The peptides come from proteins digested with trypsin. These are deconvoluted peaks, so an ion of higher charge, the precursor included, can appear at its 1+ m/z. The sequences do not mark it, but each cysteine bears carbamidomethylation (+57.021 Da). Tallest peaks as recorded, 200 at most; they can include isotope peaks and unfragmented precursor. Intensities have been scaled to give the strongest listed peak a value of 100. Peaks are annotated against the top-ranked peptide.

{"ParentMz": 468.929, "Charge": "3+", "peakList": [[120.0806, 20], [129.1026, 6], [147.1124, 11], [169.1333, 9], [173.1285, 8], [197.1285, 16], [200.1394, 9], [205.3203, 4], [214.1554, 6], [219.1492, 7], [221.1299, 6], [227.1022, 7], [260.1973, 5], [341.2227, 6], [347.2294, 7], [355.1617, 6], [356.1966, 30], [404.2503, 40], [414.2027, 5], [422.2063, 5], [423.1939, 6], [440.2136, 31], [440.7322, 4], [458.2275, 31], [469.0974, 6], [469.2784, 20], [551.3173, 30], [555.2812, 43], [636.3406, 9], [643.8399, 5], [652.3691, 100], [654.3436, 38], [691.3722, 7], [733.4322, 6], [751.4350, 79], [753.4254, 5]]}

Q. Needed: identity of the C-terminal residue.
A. Lysine, K.

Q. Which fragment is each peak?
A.
120.0806  immonium F
129.1026  y1-H2O
147.1124  y1
169.1333  internal-PV-CO
197.1285  internal-PV
214.1554  a2
260.1973  y2
347.2294  y3
404.2503  y4
440.2136  b4-H2O
458.2275  b4
551.3173  y5
555.2812  b5
636.3406  b6-H2O
652.3691  y6
654.3436  b6
733.4322  y7-H2O
751.4350  y7
753.4254  b7

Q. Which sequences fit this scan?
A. {"QLTDPVVTFGSLK": "firm, 99%"}

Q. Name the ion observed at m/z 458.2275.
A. Ion b4 is the peak at m/z 458.2275: the first 4 residues (QLTD), charge 1+.